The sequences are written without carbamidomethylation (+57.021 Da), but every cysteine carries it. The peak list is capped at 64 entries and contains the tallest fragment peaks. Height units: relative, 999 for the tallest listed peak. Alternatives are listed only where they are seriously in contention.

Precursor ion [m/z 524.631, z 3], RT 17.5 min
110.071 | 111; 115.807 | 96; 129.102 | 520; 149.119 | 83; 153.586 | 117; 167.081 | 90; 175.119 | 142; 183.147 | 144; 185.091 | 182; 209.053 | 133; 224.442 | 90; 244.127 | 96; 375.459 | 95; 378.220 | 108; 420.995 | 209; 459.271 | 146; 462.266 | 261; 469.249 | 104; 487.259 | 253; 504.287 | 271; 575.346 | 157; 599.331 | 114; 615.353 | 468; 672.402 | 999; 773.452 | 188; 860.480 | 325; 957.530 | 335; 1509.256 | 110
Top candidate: RAASTKPSTPLSVTR
Posterior probability: 0.99
Lower-ranked matches: n/a
Modified residues: none
Chemical formula: C66H118N22O22
Intensity explained: 63%
Taxon: Nitrospira moscoviensis
Precursor neutral mass: 1570.871 Da
Peak annotations:
672.402: y6
615.353: b6
957.530: y9
860.480: y8
462.266: y4
487.259: b5
773.452: y7
185.091: int PS
575.346: y5
175.119: y1
599.331: b12(2+)
378.220: y7-H2O(2+)
469.249: b5-H2O
167.081: int PS-H2O

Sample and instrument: Organism(s): Nitrospira moscoviensis. Sample conditions: run type: fraction series; strain: M-1; genome: NZ_CP011801.1; material: cells; medium: NOB mineral salts medium with nitrite; setting: membrane bioreactor, steady state; extract: soluble protein fraction, high pH reversed-phase fractionated; fraction: high pH fraction 6. Proteins were proteolysed with trypsin. Recorded on Q Exactive.